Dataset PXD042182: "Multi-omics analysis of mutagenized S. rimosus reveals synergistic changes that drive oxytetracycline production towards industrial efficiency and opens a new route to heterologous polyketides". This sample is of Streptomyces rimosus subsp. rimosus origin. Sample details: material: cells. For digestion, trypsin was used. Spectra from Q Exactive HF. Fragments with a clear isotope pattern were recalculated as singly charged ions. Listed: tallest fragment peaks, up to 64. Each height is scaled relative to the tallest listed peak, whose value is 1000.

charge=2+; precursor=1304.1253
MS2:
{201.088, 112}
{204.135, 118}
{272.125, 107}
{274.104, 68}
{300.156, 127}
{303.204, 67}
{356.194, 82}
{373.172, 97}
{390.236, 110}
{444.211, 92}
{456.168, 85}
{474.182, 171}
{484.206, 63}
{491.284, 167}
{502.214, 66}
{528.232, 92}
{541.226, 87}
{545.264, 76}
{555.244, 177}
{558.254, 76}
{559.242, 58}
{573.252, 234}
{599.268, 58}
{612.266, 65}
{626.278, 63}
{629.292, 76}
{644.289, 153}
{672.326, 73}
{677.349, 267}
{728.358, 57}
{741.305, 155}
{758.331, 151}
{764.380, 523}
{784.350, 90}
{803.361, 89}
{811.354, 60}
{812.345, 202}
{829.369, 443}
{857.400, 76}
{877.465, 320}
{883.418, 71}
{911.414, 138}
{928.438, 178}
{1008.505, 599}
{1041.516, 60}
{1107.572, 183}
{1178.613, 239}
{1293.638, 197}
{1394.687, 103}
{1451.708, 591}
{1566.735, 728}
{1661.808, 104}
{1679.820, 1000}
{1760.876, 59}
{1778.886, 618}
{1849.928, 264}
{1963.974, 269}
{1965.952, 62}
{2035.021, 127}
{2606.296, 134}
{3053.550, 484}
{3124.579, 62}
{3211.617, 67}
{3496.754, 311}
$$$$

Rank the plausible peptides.
#1 AEASDVANAVIDGTDAVMLSGETSVGK (99%)

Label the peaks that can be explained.
201.088: b2
204.135: y2
272.125: b3
274.104: internal ASD
303.204: y3
356.194: internal VANA
373.172: internal ASDV
390.236: y4
474.182: b5
491.284: y5
555.244: b6-H2O
573.252: b6
626.278: b7-H2O
644.289: b7
677.349: y7
741.305: b8-NH3
758.331: b8
764.380: y8
811.354: b9-H2O
812.345: b9-NH3
829.369: b9
877.465: y9
911.414: b10-NH3
928.438: b10
1008.505: y10
1041.516: b11
1107.572: y11
1178.613: y12
1293.638: y13
1394.687: y14
1451.708: y15
1566.735: y16
1661.808: y17-H2O
1679.820: y17
1760.876: y18-H2O
1778.886: y18
1849.928: y19
1963.974: y20
2035.021: y21

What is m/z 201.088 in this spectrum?
Ion b2 is the peak at m/z 201.088: the first 2 residues (AE), charge 1+.